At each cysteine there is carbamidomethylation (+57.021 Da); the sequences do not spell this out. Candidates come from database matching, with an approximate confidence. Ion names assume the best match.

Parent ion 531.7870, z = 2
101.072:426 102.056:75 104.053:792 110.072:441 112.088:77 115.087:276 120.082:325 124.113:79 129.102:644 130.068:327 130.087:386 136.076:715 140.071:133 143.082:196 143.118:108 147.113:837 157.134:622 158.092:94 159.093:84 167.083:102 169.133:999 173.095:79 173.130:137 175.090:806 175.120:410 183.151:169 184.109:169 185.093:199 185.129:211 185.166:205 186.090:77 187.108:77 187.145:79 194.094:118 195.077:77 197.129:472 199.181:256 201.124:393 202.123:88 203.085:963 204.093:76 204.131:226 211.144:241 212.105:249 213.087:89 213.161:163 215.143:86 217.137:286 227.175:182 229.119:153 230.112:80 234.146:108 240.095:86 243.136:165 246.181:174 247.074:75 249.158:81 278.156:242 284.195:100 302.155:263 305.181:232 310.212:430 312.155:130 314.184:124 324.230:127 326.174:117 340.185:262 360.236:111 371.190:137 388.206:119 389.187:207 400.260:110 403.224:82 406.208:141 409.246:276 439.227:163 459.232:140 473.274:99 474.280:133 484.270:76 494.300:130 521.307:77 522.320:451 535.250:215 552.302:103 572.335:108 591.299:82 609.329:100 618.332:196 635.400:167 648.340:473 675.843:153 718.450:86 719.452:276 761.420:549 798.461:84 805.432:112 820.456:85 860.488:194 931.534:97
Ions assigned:
- 147.113: y1
- 278.156: y2
- 406.208: y3
- 535.250: y4
- 648.340: y5
- 761.420: y6
- 860.488: y7
- 931.534: y8
- 203.085: b2
- 302.155: b3
- 129.102: y1-H2O
- 130.087: y1-NH3
- 389.187: y3-NH3
- 175.090: a2
- 284.195: int. AVL
- 371.190: int. LEQ
- 101.072: Q immonium
- 102.056: E immonium
- 104.053: M immonium
Ranking:
  MAVLLEQMK - confident, 99%
PTMs: none | Elemental formula: C46H83N11O13S2 | Calculated monoisotopic mass: 1061.5613 Da | Error: -1.8 ppm | Cleavages seen: 8 of 8 | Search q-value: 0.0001 | Protein match: Nuclear autoantigenic sperm protein (Nasp, Q66HD3) | Species: Rattus norvegicus

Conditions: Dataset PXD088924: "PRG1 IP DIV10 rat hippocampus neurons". The origin of the sample is Rattus norvegicus. Proteolysis was carried out with trypsin. Data were collected on Q Exactive HF-X. Fragment m/z values are singly charged equivalents where a charge could be assigned, and as recorded otherwise.